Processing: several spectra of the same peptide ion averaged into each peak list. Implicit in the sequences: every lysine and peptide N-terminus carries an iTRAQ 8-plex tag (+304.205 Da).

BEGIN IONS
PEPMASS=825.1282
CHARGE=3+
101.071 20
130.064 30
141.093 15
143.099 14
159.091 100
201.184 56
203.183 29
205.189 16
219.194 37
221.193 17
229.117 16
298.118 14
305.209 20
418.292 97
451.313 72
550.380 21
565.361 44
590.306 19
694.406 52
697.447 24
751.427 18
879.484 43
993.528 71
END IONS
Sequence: LFEGQNWQQLVEFVK
ID confidence: 99%
Modifications: only the fixed ones
Calculated monoisotopic mass: 2472.3627 Da
Share of listed intensity explained: 71%
Bonds covered: 9 of 14
Protein match: Beta-amylase 3, chloroplastic (BAM3, O23553)
Protein positions: 494-508
Species: Arabidopsis thaliana
Order not fixed by the main ion series: W7-E12
What each peak is: imm Q at 101.071; imm W at 159.091; VE internal at 229.117; tag ion at 305.209; b_1 at 418.292; y_1 at 451.313; y_2 at 550.380; b_2 at 565.361; b_3 at 694.406; y_3 at 697.447; b_4 at 751.427; b_5 at 879.484; b_6 at 993.528

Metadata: Material from Arabidopsis thaliana was analysed. Fragment ions were generated by HCD.